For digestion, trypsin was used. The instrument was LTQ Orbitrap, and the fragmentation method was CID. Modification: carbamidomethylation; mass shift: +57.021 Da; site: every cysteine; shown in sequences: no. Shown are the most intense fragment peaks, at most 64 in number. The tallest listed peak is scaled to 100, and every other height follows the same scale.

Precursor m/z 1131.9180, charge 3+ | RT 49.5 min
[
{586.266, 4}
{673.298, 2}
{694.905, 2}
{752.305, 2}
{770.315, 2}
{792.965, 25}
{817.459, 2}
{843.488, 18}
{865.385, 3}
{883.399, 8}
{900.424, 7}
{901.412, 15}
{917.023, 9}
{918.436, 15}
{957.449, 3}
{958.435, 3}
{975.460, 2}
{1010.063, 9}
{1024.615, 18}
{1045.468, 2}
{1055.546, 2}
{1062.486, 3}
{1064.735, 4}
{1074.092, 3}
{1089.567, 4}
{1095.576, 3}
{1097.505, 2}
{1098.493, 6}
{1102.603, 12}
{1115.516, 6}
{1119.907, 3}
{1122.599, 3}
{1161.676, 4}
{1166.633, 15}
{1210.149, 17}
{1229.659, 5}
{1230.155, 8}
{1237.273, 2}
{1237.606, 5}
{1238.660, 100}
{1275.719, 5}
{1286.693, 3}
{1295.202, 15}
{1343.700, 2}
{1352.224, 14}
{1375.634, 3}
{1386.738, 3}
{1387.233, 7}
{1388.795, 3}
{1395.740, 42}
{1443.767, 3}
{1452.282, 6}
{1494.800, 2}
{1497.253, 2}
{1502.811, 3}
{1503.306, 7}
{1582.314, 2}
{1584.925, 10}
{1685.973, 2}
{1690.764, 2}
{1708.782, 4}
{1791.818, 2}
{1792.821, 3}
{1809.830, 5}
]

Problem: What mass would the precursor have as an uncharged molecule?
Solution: 3392.732 Da, i.e. (m/z − 1.00728) × 3.

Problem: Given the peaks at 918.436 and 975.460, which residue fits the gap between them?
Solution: Subtraction gives 57.024, which matches the residue mass of glycine (G) (57.021).

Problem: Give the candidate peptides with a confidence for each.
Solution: GATCTISNIGSAGGQWFTPVINHPEVAILGIGR (secure)

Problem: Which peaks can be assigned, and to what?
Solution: y10 1024.615; y11 1161.676; y12 1275.719; y13 1388.795; y13²⁺ 694.905; y15 1584.925; y15²⁺ 792.965; y16 1685.973; y16²⁺ 843.488; y17²⁺ 917.023; y18²⁺ 1010.063; y19²⁺ 1074.092; y20²⁺ 1102.603; y22²⁺ 1166.633; y23²⁺ 1210.149; y24²⁺ 1238.660; y25²⁺ 1295.202; y26²⁺ 1352.224; y27²⁺ 1395.740; y28²⁺ 1452.282; y29²⁺ 1502.811; y30³⁺ 1055.546; b9 918.436; b10 975.460; b11 1062.486; b15 1375.634; b17 1708.782; b18 1809.830; y21-NH3²⁺ 1122.599; y24-H2O²⁺ 1229.659; y24-NH3²⁺ 1230.155; y25-NH3²⁺ 1286.693; y26-NH3²⁺ 1343.700; y27-H2O²⁺ 1386.738; y27-NH3²⁺ 1387.233; y28-NH3²⁺ 1443.767; b6-H2O 586.266; b7-H2O 673.298; b9-H2O 900.424; b9-NH3 901.412; b10-H2O 957.449; b10-NH3 958.435; b11-NH3 1045.468; b12-H2O 1115.516; b17-H2O 1690.764; b18-H2O 1791.818; y29²⁺ M+1 1503.306; b18-H2O M+1 1792.821